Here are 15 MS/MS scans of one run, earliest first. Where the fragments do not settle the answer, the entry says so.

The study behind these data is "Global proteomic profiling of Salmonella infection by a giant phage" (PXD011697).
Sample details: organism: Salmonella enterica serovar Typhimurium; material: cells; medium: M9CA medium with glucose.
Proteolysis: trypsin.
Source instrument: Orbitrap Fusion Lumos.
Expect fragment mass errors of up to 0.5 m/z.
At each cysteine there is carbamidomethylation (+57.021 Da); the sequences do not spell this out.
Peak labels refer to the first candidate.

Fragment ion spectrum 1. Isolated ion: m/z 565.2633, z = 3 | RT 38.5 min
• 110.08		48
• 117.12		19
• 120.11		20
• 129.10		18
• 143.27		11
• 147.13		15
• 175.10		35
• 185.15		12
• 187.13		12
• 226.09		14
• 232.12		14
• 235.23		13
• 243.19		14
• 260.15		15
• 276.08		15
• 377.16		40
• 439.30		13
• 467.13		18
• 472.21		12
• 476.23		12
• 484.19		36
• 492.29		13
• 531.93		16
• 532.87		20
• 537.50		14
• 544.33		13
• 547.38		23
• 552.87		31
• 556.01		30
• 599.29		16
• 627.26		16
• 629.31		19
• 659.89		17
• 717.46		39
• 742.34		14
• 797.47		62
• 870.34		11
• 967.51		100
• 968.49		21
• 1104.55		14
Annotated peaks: [(175.10, "y1 +R"), (377.16, "y3 +SD"), (492.29, "y4 +D"), (629.31, "y5 +H"), (742.34, "y6 +I"), (870.34, "y7 +Q"), (967.51, "y8 +P"), (484.19, "y8^2"), (1104.55, "y9 +H"), (552.87, "y9^2"), (659.89, "y11^2 +TI"), (717.46, "y12^2 +D"), (797.47, "y13^2 +C"), (531.93, "y13^3"), (260.15, "b2 +VC"), (532.87, "b9^2"), (232.12, "a2"), (476.23, "b4 or b8^2"), (110.08, "Imm-H"), (968.49, "y8 13C")]
Sequences that fit:
* VCDTIHPQIHDSDR picked at isotope +1	secure
Order not fixed by the main ion series: T4-I5, S12-D13

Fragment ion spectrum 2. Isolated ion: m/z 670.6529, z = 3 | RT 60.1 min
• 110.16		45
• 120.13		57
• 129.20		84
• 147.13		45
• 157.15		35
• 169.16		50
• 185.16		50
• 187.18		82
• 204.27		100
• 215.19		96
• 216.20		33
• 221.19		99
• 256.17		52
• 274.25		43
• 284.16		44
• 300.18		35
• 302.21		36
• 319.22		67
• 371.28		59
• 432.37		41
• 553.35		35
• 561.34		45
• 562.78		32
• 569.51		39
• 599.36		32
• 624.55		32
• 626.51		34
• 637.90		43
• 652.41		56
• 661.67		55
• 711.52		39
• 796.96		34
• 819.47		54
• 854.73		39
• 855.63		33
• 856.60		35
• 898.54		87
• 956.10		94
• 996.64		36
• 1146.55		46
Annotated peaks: [(147.13, "y1 +K"), (204.27, "y2 +G"), (319.22, "y3 +N[Deamidated]"), (432.37, "y4 +L"), (561.34, "y5 +E"), (1146.55, "y10"), (637.90, "y11^2 +K"), (711.52, "y12^2 +F"), (819.47, "y14^2 +SE"), (898.54, "y16^2 +SA"), (599.36, "y16^3"), (956.10, "y17^2 +D"), (215.19, "b2 +VD"), (302.21, "b3 +S"), (129.20, "y1-18"), (284.16, "b3-18"), (187.18, "a2"), (274.25, "a3"), (110.16, "Imm-H"), (120.13, "Imm-F")]
Sequences that fit:
* VDSASEFKGYDHLELN[Deamidated]GK	secure
Precursor error: -0.5 ppm
Order not fixed by the main ion series: S5-E6, G9-L13

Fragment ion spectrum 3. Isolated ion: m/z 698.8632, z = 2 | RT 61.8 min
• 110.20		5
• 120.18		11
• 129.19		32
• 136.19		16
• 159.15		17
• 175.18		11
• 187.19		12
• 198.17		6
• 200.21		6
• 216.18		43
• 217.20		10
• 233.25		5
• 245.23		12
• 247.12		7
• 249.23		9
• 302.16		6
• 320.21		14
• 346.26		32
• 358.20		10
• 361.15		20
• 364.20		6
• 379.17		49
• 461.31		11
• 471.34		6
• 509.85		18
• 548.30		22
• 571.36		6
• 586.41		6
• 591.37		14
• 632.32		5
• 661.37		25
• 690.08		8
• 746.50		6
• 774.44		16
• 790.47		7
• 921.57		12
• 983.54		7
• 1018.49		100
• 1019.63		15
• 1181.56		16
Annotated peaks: [(175.18, "y1 +R"), (346.26, "y3 +GN"), (548.30, "y5 +SN[Deamidated]"), (661.37, "y6 +L"), (774.44, "y7 +L"), (921.57, "y8 +F"), (1018.49, "y9 +P"), (509.85, "y9^2"), (1181.56, "y10 +Y"), (591.37, "y10^2"), (216.18, "b2 +SK"), (379.17, "b3 +Y"), (198.17, "b2-18"), (361.15, "b3-18"), (461.31, "y4 or y8^2"), (690.08, "prec-18^2"), (120.18, "Imm-F"), (136.19, "Imm-Y"), (1019.63, "y9 13C")]
Sequences that fit:
* SKYPFLLSN[Deamidated]GNR	secure
Precursor error: -2.0 ppm
Order not fixed by the main ion series: S1-K2, S8-N9, G10-N11

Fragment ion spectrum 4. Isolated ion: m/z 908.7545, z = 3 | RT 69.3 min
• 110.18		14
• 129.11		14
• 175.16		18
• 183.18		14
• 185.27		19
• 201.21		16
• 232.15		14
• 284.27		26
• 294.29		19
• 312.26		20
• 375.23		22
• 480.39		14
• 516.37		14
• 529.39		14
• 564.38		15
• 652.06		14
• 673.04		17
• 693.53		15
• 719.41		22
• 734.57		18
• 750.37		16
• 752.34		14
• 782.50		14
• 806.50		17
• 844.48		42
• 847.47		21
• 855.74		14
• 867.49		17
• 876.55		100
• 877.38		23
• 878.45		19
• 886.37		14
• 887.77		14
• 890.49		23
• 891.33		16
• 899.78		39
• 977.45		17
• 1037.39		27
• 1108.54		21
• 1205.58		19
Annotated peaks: [(719.41, "y7"), (806.50, "y8 +S"), (1037.39, "y10 +CA"), (1108.54, "y11 +A"), (201.21, "b3^2 +DER"), (564.38, "b4 +Y"), (890.49, "b7 +PTQ"), (977.45, "b8 +S"), (1205.58, "b10 +PM"), (652.06, "b11^2 +P"), (129.11, "y1-18"), (891.33, "b7 13C")]
Sequences that fit:
* DERYPTQSPMPLTVACASPEMASGK picked at isotope +1	probable
Order not fixed by the main ion series: D1-R3, P5-Q7, P9-M10, L12-V14, C16-A17, P19-K25

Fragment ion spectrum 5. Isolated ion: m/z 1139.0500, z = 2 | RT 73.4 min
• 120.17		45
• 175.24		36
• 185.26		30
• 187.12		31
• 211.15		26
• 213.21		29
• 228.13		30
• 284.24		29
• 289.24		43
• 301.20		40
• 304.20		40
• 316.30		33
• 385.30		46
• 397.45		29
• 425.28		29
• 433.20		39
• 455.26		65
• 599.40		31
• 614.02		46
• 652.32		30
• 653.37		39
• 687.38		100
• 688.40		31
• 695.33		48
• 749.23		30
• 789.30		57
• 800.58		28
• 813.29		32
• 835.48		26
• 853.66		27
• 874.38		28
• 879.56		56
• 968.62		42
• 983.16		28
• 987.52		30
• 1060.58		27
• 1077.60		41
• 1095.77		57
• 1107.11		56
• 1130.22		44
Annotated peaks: [(284.24, "y2 +HK"), (397.45, "y3 +L"), (813.29, "y7"), (1077.60, "y9 +YT"), (316.30, "b3 +DVT"), (874.38, "b8"), (987.52, "b9 +I"), (1060.58, "y9-17"), (187.12, "a2")]
Sequences that fit:
* DVTEEEGNIVIYTEATDLHK picked at isotope +1	favoured
* RVEPWNVTLVDTGDSSMTGGR	outside chance
The evidence is split between these peptides.

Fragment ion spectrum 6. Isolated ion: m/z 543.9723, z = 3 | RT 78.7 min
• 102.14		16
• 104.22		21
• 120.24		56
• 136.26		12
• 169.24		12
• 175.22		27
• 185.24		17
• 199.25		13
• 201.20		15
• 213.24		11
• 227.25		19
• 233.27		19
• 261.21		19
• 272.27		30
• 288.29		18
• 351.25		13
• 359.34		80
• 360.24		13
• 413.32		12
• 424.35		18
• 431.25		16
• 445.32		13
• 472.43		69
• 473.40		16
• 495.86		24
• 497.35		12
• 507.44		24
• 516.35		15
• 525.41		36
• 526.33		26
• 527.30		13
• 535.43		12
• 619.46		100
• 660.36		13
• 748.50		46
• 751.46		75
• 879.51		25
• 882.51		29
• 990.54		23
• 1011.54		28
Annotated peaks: [(175.22, "y1 +R"), (288.29, "y2 +I"), (359.34, "y3 +A"), (472.43, "y4 +I"), (619.46, "y5 +F"), (748.50, "y6 +E"), (879.51, "y7 +M"), (424.35, "b4"), (525.41, "b5 +T"), (751.46, "b7 +PE"), (882.51, "b8 +M"), (1011.54, "b9 +E"), (431.25, "y7-18^2"), (990.54, "y8-18"), (495.86, "y8-18^2"), (507.44, "b5-18"), (497.35, "b9-18^2 or a5"), (104.22, "Imm-M"), (120.24, "Imm-F"), (360.24, "y3 13C"), (473.40, "y4 13C")]
Sequences that fit:
* [Delta:H(2)C(2)]-KGIVTPEMEFIAIR	uncertain

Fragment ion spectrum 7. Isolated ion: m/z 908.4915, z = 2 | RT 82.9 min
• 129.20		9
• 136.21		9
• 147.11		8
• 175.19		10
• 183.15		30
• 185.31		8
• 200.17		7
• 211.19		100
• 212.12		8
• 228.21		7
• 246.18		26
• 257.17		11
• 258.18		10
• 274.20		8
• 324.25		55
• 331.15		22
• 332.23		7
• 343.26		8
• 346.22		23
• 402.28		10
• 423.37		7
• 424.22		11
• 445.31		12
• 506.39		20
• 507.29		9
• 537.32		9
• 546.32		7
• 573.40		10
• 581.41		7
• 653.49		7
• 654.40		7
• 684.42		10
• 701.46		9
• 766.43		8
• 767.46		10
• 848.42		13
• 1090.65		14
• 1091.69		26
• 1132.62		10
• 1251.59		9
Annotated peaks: [(147.11, "y1 +K"), (346.22, "y3 +AQ"), (445.31, "y4 +V"), (573.40, "y5 +Q"), (701.46, "y6 +Q"), (848.42, "y7 +F"), (1132.62, "y10 +GNL"), (211.19, "b2 +[Delta:H(2)C(2)]-IA"), (324.25, "b3 +I"), (423.37, "b4 +V"), (537.32, "b5 +N"), (684.42, "b6 +M[Oxidation]"), (129.20, "y1-18"), (257.17, "y2-18"), (183.15, "a2")]
Sequences that fit:
* [Delta:H(2)C(2)]-IAIVNM[Oxidation]GNLFQQVAQK	probable
Precursor error: -1.6 ppm
Order not fixed by the main ion series: I1-A2, G7-L9, A14-Q15

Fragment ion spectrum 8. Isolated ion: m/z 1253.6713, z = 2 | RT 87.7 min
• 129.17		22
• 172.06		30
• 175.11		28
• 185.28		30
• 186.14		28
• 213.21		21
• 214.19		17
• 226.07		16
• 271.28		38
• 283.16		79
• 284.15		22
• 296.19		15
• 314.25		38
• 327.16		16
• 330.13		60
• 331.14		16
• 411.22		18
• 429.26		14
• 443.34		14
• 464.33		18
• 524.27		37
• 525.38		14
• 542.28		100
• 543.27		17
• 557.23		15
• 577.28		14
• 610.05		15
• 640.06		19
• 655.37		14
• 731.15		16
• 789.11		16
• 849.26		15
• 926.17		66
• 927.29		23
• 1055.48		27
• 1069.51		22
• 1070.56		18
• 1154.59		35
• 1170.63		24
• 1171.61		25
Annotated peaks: [(175.11, "y1 +R"), (1069.51, "y9"), (1170.63, "y10 +T"), (849.26, "y14^2"), (926.17, "y16^2 +PG"), (213.21, "b2 +IV"), (314.25, "b3 +T"), (542.28, "b5 +LD"), (655.37, "b6 +I"), (296.19, "b3-18"), (524.27, "b5-18"), (185.28, "a2"), (525.38, "b5-18 13C"), (543.27, "b5 13C"), (1070.56, "y9 13C")]
Sequences that fit:
* IVTLDIPGKPWDTPQLANELER picked at isotope +1	probable
Order not fixed by the main ion series: I1-V2, L4-D5, P7-G8, K9-D12, P14-E21

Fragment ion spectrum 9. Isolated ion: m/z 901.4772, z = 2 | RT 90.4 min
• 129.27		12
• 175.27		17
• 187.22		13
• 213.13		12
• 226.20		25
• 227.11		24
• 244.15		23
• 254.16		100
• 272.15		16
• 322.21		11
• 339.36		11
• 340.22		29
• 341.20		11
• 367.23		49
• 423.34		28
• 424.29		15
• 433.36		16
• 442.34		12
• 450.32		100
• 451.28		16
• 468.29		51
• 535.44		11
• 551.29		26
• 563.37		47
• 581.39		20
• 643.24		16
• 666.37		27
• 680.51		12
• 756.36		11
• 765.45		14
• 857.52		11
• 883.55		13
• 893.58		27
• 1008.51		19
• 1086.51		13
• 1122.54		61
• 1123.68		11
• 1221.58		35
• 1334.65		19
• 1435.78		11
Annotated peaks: [(175.27, "y1 +R"), (322.21, "y2 +F"), (423.34, "y3 +T"), (551.29, "y4 +Q"), (666.37, "y5 +D"), (765.45, "y6 +V"), (893.58, "y7 +Q"), (1008.51, "y8 +D"), (1122.54, "y9 +N"), (1221.58, "y10 +V"), (1334.65, "y11 +L"), (1435.78, "y12 +T"), (254.16, "b2 +[Delta:H(2)C(2)]-LN"), (367.23, "b3 +L"), (468.29, "b4 +T"), (581.39, "b5 +L"), (680.51, "b6 +V"), (450.32, "b4-18"), (563.37, "b5-18"), (226.20, "a2"), (339.36, "a3"), (1123.68, "y9 13C")]
Sequences that fit:
* [Delta:H(2)C(2)]-LNLTLVNDQVDQTFR	uncertain
* [Delta:H(2)C(2)]-LNLTIVNDQVDQTFR	uncertain
Mass alone cannot separate the I and L versions.

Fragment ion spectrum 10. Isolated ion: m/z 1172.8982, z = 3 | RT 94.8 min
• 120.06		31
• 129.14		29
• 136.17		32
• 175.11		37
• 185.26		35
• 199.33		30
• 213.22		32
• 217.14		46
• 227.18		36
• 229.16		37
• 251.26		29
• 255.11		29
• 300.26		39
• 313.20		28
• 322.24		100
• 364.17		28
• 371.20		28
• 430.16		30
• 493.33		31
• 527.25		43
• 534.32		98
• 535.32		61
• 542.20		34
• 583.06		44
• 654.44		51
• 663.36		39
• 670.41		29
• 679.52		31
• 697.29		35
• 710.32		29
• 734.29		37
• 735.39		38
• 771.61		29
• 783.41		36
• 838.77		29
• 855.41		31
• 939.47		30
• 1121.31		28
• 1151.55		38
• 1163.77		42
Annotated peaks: [(175.11, "y1 +R"), (322.24, "y2 +F"), (534.32, "y4 +PD"), (663.36, "y5 +E"), (734.29, "y6 +A"), (229.16, "b2 +EV"), (300.26, "b3 +A"), (120.06, "Imm-F")]
Sequences that fit:
* EVAQEGGSVLLLSGGDINTGVPESDLQDAEPDFR picked at isotope +2	uncertain

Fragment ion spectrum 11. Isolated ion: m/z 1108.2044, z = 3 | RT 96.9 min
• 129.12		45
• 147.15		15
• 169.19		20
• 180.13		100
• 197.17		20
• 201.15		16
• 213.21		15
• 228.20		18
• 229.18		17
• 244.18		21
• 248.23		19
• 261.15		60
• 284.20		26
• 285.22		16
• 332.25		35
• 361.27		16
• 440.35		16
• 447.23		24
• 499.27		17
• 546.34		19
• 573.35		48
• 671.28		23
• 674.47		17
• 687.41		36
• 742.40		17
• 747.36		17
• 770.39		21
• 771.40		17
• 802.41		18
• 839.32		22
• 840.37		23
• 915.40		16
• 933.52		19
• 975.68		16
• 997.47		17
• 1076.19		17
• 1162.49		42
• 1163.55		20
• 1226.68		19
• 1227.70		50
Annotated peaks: [(147.15, "y1 +K"), (248.23, "y2 +T"), (361.27, "y3 +I"), (573.35, "y5 +PD"), (687.41, "y6 +N"), (802.41, "y7 +D"), (1162.49, "y11"), (915.40, "b8"), (129.12, "y1-18"), (1163.55, "y11 13C")]
Sequences that fit:
* LMAQNGNWMVEVKPWYVLGSTDDNPDITK picked at isotope +1	probable
Order not fixed by the main ion series: L1-W8, M9-L18, G19-D22, P25-D26

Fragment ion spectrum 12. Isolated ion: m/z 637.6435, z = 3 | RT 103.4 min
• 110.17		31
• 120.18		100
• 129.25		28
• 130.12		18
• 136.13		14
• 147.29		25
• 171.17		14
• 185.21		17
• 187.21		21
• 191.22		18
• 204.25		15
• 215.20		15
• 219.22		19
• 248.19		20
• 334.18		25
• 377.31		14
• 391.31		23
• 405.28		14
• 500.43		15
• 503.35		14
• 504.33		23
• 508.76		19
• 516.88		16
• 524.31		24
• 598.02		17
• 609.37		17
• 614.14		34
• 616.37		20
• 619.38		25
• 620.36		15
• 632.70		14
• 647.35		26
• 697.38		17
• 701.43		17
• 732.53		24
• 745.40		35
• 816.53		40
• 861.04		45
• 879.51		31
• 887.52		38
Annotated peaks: [(147.29, "y1 +K"), (248.19, "y2 +T"), (619.38, "y5 +EEL"), (732.53, "y6 +L"), (879.51, "y7 +F"), (697.38, "y11^2"), (614.14, "y15^3"), (219.22, "b2 +AF"), (647.35, "b6"), (516.88, "b9^2 +FTH"), (129.25, "y1-18"), (191.22, "a2"), (110.17, "Imm-H"), (120.18, "Imm-F")]
Sequences that fit:
* AFT[Dehydrated]SEEFTHFLEELTK	outside chance
* AFTS[Dehydrated]EEFTHFLEELTK	outside chance
* AFTSE[Dehydrated]EFTHFLEELTK	outside chance
Too few site-determining ions to place the modification firmly.

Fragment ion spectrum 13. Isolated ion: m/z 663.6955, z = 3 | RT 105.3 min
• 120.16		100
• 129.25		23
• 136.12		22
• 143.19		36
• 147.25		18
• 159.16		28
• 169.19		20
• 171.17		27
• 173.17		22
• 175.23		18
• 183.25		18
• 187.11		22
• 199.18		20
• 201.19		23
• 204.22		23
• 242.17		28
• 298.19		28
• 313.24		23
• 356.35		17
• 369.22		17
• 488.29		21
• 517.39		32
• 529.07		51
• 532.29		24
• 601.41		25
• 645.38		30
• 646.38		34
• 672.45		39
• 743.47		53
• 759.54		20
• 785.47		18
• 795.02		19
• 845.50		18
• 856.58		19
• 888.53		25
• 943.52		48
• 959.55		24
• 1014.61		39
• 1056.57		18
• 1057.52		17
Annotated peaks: [(147.25, "y1 +K"), (204.22, "y2 +G"), (517.39, "y5 +SLI"), (646.38, "y6 +E"), (759.54, "y7 +I"), (888.53, "y8 +E"), (959.55, "y9 +A"), (1056.57, "y10 +P"), (529.07, "y10^2"), (785.47, "b6"), (187.11, "y2-17"), (369.22, "b3-18"), (120.16, "Imm-F"), (159.16, "Imm-W")]
Sequences that fit:
* EKEVWLFPAEIESLIGK picked at isotope +1	secure
Order not fixed by the main ion series: E1-L6, S13-I15

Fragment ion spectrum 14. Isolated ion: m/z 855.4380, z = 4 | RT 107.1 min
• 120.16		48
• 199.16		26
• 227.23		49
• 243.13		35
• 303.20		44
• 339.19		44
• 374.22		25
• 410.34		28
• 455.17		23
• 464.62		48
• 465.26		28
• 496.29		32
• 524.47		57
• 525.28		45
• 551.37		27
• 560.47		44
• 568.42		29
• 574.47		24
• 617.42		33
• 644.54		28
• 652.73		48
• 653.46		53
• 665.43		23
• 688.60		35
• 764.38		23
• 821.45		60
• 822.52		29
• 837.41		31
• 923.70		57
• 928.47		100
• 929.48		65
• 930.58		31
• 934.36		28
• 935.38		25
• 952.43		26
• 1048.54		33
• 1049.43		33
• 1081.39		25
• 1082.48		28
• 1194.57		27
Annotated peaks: [(303.20, "y3 +GAR"), (837.41, "y7"), (952.43, "y8 +D"), (1081.39, "y9 +E"), (1194.57, "y10 +I"), (551.37, "b5"), (665.43, "b7 +GG"), (764.38, "b8 +V"), (821.45, "b9 +G"), (496.29, "b11^2 +IG"), (1048.54, "b12 +G"), (574.47, "b13^2 +V"), (934.36, "y8-18 or b10"), (120.16, "Imm-F"), (822.52, "b9 13C")]
Sequences that fit:
* NVHLSGGVGIGGVLEPLQAN[Deamidated]PTIIEDNCFIGAR	outside chance
* NVHLSGGVGIGGVLEPLQ[Deamidated]ANPTIIEDNCFIGAR	outside chance
Too few site-determining ions to place the modification firmly.

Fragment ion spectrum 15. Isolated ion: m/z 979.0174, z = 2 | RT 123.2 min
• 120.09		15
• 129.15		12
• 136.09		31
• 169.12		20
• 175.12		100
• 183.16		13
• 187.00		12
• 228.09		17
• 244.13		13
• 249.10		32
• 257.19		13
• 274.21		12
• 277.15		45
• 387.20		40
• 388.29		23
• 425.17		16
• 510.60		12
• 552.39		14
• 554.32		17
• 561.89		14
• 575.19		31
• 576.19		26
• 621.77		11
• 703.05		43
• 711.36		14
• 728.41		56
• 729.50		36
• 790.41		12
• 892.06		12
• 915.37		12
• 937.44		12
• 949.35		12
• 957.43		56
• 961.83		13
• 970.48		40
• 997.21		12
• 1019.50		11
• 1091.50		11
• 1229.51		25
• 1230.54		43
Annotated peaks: [(175.12, "y1 +R"), (274.21, "y2 +V"), (387.20, "y3 +I"), (728.41, "y6 +VLE"), (277.15, "b2 +LY"), (575.19, "b4 +FE[Cation:Na]"), (1229.51, "b10"), (257.19, "y2-17"), (711.36, "y6-17"), (249.10, "a2"), (120.09, "Imm-F"), (136.09, "Imm-Y")]
Sequences that fit:
* LYFEPVTLEDVLEIVR and a sodium ion in place of a proton (+21.982 Da), position not fixed by the fragments	uncertain